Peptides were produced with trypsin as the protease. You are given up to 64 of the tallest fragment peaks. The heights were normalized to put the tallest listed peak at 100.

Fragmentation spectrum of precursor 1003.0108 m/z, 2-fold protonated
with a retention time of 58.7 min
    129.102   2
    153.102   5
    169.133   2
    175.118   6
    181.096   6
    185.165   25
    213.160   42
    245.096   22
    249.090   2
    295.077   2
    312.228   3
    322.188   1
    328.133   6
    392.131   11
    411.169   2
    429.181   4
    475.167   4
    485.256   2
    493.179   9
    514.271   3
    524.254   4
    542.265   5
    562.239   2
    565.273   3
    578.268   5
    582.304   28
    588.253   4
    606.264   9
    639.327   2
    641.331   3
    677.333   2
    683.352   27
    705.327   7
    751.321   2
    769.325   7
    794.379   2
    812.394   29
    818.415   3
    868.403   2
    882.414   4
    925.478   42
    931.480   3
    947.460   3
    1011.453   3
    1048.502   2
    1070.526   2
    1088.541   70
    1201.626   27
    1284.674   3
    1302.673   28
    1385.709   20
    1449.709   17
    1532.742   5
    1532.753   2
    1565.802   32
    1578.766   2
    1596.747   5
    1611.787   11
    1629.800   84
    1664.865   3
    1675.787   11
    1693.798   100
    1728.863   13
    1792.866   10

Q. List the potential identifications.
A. VIVPM[+15.9949]M[+15.9949]TLYLETPYFR, 99%

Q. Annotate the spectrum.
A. 175.118 (y1), 185.165 (a2), 213.160 (b2), 245.096 (internal-PM[+15.9949]), 249.090 (internal-M[+15.9949]T), 295.077 (internal-M[+15.9949]M[+15.9949]), 312.228 (b3), 322.188 (y2), 392.131 (internal-PM[+15.9949]M[+15.9949]), 493.179 (internal-PM[+15.9949]M[+15.9949]T), 565.273 (y4-NH3), 582.304 (y4), 606.264 (internal-PM[+15.9949]M[+15.9949]TL), 683.352 (y5), 769.325 (internal-PM[+15.9949]M[+15.9949]TLY), 794.379 (y6-H2O), 812.394 (y6), 925.478 (y7), 1070.526 (y8-H2O), 1088.541 (y8), 1201.626 (y9), 1284.674 (y10-H2O), 1302.673 (y10), 1385.709 (y11-CH4SO), 1449.709 (y11), 1532.742 (y12-CH4SO), 1596.747 (y12), 1629.800 (y13-CH4SO), 1675.787 (y13-H2O), 1693.798 (y13), 1728.863 (y14-CH4SO), 1792.866 (y14)

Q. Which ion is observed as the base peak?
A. The signal at m/z 1693.798 is annotated y13: the last 13 residues (PMMTLYLETPYFR), charge 1+.

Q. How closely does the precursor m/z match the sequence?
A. The m/z calculates to 1003.0123, so the error is -1.5 ppm.